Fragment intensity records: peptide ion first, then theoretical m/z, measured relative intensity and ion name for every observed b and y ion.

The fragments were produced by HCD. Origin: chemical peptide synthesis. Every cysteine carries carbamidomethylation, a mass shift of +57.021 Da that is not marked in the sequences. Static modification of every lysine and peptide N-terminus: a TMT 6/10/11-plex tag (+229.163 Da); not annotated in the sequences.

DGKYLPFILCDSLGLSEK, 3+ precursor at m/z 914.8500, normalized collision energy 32
345.1971   13 [b1]; 376.2757   23 [y1];
380.2419   3 [b3(2+)]; 461.7736   12 [b4(2+)];
505.3183   16 [y2]; 518.3156   71 [b5(2+)];
566.8420   11 [b6(2+)]; 592.3503   58 [y3];
619.3184   2 [y9(2+)]; 640.3762   90 [b7(2+)];
696.9182   100 [b8(2+)]; 705.4344   22 [y4];
753.4603   62 [b9(2+)]; 759.4765   3 [b3];
762.4559   95 [y5]; 833.4756   14 [b10(2+)];
854.4631   4 [y13(2+)]; 875.5400   18 [y6];
890.9890   59 [b11(2+)]; 922.5399   7 [b4];
934.5051   43 [b12(2+)]; 962.5720   30 [y7];
991.0471   16 [b13(2+)]; 1019.5578   28 [b14(2+)];
1035.6239   21 [b5]; 1076.0999   10 [b15(2+)];
1077.5989   20 [y8]; 1119.6158   2 [b16(2+)];
1184.1372   2 [b17(2+)]; 1199.6764   3 [y17(2+)];
1237.6295   20 [y9]; 1350.7136   15 [y10];
1392.8291   4 [b8]; 1463.7977   3 [y11];
1505.9132   2 [b9]; 1707.9188   2 [y13]

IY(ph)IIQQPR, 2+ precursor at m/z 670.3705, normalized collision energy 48
175.1190   61 [y1]; 272.1717   100 [y2];
343.2543   82 [b1]; 400.2303   19 [y3];
528.2889   13 [y4]; 586.2839   80 [b2];
641.3729   8 [y5]; 699.3680   49 [b3];
754.4570   5 [y6]; 812.4521   15 [b4];
940.5106   4 [b5]; 997.4866   3 [y7];
1068.5692   1 [b6]

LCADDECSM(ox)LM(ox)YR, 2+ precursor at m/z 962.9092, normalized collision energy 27
175.1190   28 [y1]; 338.1823   13 [y2];
343.2543   71 [b1]; 485.2177   5 [y3];
503.2849   29 [b2]; 574.3220   15 [b3];
598.3018   6 [y4]; 689.3490   85 [b4];
745.3372   2 [y5]; 791.7856   1 [y12(2+)];
804.3759   100 [b5]; 832.3692   4 [y6];
933.4185   31 [b6]; 992.3998   9 [y7];
1093.4492   13 [b7]; 1121.4424   23 [y8];
1180.4812   10 [b8]; 1236.4694   17 [y9];
1327.5166   9 [b9]; 1351.4963   5 [y10];
1422.5334   4 [y11]; 1440.6007   7 [b10];
1582.5641   9 [y12]; 1587.6361   2 [b11];
1750.6993   2 [b12]

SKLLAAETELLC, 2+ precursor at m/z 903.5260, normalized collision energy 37
179.0485   18 [y1]; 292.1326   11 [y2];
405.2166   1 [y3]; 521.8549   13 [b6(2+)];
586.3762   39 [b7(2+)]; 636.9000   36 [b8(2+)];
674.4601   3 [b2]; 701.4213   100 [b9(2+)];
757.9633   23 [b10(2+)]; 787.5442   5 [b3];
814.5054   2 [b11(2+)]; 900.6282   5 [b4];
971.6653   5 [b5]; 1042.7025   4 [b6];
1171.7451   5 [b7]; 1272.7927   2 [b8];
1401.8353   4 [b9]; 1514.9194   1 [b10]

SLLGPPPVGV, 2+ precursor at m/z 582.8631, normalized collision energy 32
118.0863   1 [y1]; 175.1077   5 [y2];
317.2022   3 [b1]; 371.2289   4 [y4];
430.2863   7 [b2]; 468.2816   17 [y5];
543.3704   11 [b3]; 565.3344   7 [y6];
600.3918   100 [b4]; 622.3559   2 [y7];
697.4446   13 [b5]; 794.4974   2 [b6];
990.6185   5 [b8]; 1047.6400   2 [b9]